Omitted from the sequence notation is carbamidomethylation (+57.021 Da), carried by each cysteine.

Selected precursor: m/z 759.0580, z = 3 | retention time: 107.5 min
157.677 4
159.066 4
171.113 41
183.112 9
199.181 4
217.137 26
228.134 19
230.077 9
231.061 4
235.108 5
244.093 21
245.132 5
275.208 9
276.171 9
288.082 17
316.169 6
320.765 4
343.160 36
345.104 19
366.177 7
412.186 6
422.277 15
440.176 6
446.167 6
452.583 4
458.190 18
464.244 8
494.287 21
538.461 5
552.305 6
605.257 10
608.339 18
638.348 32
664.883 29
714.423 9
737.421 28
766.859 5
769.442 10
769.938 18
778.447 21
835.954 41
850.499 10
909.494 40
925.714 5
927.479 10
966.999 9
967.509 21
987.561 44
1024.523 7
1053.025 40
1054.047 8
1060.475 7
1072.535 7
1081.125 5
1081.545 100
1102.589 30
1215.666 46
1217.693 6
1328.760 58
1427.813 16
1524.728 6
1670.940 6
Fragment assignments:
275.208 → y2 +KK
422.277 → y3 +F
638.348 → y5 +SE
737.421 → y6 +V
850.499 → y7 +L
987.561 → y8 +H
494.287 → y8++
1102.589 → y9 +D
1215.666 → y10 +I
608.339 → y10++
1328.760 → y11 +I
664.883 → y11++
1427.813 → y12 +V
714.423 → y12++
778.447 → y13++ +Q
1670.940 → y14 +D
835.954 → y14++
909.494 → y15++ +F
966.999 → y16++ +D
1024.523 → y17++ +D
1053.025 → y18++ +G
1081.545 → y19++ +G
171.113 → b2 +LG
228.134 → b3 +G
343.160 → b4 +D
458.190 → b5 +D
605.257 → b6 +F
769.442 → y13-H2O++
769.938 → y13-NH3++
1072.535 → y19-H2O++
440.176 → b5-H2O
230.077 → GGD internal
231.061 → DD internal
244.093 → DQ internal
276.171 → FK internal
288.082 → GDD internal
345.104 → GGDD internal
366.177 → IDH internal
967.509 → y16++ 13C
Peptide: LGGDDFDQVIIDHLVSEFKK, confident
Modified residues: none | Elemental formula: C103H159N25O33 | Bond coverage: 17 of 19 | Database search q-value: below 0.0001 | Species: Bacillus subtilis | Neutral mass: 2274.152 Da | Stretches of unproven order: S16-E17

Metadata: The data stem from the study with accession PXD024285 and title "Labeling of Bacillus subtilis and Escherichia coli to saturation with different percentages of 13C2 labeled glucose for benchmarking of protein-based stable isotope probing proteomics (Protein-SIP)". The study covers Escherichia coli and Bacillus subtilis subsp. subtilis 6051-HGW. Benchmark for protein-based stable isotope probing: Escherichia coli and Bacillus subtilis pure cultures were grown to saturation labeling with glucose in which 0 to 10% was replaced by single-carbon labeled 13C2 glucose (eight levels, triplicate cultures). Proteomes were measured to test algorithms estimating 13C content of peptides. Experimental condition: strain: ATCC 6051; material: cells; medium: Bacillus minimal medium with glucose; treatment: glucose-2-13C labeling; dose: 0% 13C2 glucose (natural abundance). Digested with trypsin. MS/MS on Q Exactive Plus, fragmentation by HCD.